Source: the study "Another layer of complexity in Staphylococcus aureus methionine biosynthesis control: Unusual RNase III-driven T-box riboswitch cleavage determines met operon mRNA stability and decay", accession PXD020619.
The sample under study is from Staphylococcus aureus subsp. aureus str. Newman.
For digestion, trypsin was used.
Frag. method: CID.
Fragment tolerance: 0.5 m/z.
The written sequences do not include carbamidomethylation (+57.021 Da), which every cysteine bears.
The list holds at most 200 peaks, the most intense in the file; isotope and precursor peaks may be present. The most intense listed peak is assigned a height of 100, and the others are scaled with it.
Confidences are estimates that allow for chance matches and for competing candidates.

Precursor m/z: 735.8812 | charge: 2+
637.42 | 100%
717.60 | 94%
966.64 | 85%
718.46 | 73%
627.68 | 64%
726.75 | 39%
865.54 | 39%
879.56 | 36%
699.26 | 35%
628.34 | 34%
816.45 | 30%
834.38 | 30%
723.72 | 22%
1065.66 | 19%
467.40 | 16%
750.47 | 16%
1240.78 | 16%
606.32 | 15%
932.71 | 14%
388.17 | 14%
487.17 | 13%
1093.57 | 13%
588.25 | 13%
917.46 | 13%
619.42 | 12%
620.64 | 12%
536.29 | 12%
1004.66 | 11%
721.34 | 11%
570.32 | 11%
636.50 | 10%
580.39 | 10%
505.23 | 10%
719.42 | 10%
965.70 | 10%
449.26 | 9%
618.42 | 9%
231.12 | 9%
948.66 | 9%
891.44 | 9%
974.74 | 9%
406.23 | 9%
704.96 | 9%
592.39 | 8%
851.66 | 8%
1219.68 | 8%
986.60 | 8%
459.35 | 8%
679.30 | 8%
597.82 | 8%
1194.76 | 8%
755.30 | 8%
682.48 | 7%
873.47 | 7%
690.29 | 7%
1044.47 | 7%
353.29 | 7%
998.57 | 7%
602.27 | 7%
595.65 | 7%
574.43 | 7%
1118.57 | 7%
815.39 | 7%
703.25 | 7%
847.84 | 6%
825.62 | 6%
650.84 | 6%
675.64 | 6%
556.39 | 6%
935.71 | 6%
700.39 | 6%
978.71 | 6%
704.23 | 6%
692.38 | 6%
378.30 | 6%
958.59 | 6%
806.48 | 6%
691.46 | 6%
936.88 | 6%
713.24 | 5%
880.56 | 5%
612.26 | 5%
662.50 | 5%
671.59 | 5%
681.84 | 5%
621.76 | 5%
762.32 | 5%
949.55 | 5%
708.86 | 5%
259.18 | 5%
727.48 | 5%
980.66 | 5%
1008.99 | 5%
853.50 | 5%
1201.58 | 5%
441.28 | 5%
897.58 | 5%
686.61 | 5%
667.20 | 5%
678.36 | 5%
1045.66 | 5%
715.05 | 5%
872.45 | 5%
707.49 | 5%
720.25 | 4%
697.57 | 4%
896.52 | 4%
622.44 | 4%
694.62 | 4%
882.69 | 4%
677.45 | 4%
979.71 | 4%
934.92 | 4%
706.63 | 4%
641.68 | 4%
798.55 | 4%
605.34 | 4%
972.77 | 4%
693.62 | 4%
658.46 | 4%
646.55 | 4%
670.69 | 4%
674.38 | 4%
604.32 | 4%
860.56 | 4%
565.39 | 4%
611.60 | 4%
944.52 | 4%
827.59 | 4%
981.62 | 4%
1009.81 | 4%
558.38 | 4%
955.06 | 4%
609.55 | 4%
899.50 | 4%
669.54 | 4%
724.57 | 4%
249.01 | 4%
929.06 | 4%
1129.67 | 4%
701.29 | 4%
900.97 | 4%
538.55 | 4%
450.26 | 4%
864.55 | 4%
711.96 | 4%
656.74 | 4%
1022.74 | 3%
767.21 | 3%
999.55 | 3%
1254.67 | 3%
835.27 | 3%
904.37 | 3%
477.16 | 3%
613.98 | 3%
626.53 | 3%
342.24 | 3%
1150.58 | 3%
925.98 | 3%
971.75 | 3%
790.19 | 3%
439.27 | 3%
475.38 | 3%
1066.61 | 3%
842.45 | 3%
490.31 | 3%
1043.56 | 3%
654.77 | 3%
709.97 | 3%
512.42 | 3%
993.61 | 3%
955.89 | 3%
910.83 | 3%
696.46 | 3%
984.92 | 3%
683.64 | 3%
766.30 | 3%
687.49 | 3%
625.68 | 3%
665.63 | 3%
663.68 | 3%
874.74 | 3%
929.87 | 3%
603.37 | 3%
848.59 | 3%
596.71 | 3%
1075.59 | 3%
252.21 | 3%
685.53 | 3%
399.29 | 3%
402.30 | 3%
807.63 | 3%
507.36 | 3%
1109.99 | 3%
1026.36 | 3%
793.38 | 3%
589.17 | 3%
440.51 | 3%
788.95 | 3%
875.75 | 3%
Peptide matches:
- EFEVTEVGINTPK(+8.01) 99%
PTMs: a heavy SILAC label on K13; Elemental formula: C59[13C]6H103N13[15N]2O23; Calculated monoisotopic mass: 1469.7493 Da; Share of listed intensity explained: 31%; Cleavages seen: 8 of 12; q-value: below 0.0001; Protein's organism: Staphylococcus aureus; Precursor neutral mass: 1469.748 Da; Order taken from the database: E1-E3, E6-V7, P12-K13
Annotated peaks:
252.21 → y2
353.29 → y3
467.40 → y4
580.39 → y5
637.42 → y6
865.54 → y8
966.64 → y9
1065.66 → y10
406.23 → b3
505.23 → b4
606.32 → b5
834.38 → b7
891.44 → b8
1004.66 → b9
1118.57 → b10
1219.68 → b11
449.26 → y4-H2O
619.42 → y6-H2O
259.18 → b2-H2O
388.17 → b3-H2O
487.17 → b4-H2O
588.25 → b5-H2O
816.45 → b7-H2O
873.47 → b8-H2O
986.60 → b9-H2O
1201.58 → b11-H2O
726.75 → p-H2O^2
589.17 → b5-H2O 13C
835.27 → b7 13C
1066.61 → y10 13C